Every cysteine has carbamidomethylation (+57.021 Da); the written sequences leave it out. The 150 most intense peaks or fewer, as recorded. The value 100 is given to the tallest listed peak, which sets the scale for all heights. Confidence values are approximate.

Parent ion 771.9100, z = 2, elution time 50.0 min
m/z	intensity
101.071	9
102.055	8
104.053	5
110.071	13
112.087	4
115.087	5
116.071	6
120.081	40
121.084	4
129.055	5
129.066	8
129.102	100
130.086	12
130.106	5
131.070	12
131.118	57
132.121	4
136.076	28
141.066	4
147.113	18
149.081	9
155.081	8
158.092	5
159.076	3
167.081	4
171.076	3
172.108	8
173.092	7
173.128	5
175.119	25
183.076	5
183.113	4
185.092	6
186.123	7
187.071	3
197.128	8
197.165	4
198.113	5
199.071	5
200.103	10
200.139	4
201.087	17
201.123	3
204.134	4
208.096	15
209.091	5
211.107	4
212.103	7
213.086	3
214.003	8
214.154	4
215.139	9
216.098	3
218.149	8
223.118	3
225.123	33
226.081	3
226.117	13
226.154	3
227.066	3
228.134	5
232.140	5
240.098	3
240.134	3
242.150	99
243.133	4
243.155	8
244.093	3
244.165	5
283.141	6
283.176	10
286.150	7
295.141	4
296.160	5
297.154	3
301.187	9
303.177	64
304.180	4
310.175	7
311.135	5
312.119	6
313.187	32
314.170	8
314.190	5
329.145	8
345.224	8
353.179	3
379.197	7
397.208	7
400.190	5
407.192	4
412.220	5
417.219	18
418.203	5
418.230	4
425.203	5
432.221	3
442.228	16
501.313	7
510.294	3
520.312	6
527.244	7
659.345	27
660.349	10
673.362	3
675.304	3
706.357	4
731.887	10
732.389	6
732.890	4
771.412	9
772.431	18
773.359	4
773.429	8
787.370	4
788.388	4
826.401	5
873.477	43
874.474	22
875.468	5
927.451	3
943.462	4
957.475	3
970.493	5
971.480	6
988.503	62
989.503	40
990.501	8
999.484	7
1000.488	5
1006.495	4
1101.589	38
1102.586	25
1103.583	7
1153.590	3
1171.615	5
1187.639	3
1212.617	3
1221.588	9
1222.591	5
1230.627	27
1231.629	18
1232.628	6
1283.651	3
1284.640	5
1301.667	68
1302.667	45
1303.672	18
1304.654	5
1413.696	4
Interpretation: LQAEIDTLK[+114.0317]NQR, probability 0.90
Calculated mass: 1541.8049 Da
Intensity explained: 55%
Bonds covered: 9 of 11
Species: Mus musculus
Measured neutral mass: 1541.805 Da
Residues the ladder does not order: L1-Q2, T7-L8
Fragment assignments: Q immonium (101.071), E immonium (102.055), R-NH3 immonium (112.087), y1-NH3 (158.092), internal QA-CO (172.108), internal AE-CO (173.092), y1 (175.119), internal AE-H2O (183.076), internal TL-H2O (197.128), internal QA (200.103), internal AE (201.087), a2 (214.154), internal TL (215.139), b2-NH3 (225.123), b2 (242.150), internal EI (243.133), b2 M+1 (243.155), y2-NH3 (286.150), b3-NH3 (296.160), y2 (303.177), y2 M+1 (304.180), internal QAE-H2O (311.135), b3 (313.187), internal AEI (314.170), b3 M+1 (314.190), internal QAE (329.145), y3-NH3 (400.190), y3 (417.219), b4-NH3 (425.203), b4 (442.228), y4 (659.345), y4 M+1 (660.349), y11-H2O++ (706.357), y6 (873.477), y6 M+1 (874.474), y7-H2O (970.493), y7-NH3 (971.480), y7 (988.503), y7 M+1 (989.503), y7 M+2 (990.501), y8 (1101.589), y8 M+1 (1102.586), y8 M+2 (1103.583), y9-H2O (1212.617), y9 (1230.627), y9 M+1 (1231.629), y9 M+2 (1232.628), y10-H2O (1283.651), y10-NH3 (1284.640), y10 (1301.667), y10 M+1 (1302.667), y10 M+2 (1303.672)

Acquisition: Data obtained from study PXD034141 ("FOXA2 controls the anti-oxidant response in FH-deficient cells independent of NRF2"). The biological source of the sample is Mus musculus. The sample: strain: Fh1-/- clone 1 cell line; material: cells; genotype: Fh1 knockout; time: 48 hours culture; extract: RIME immunoprecipitation, on-bead tryptic digest. Enzymatic digestion was performed using trypsin. Spectra from Q Exactive HF, fragmentation method HCD.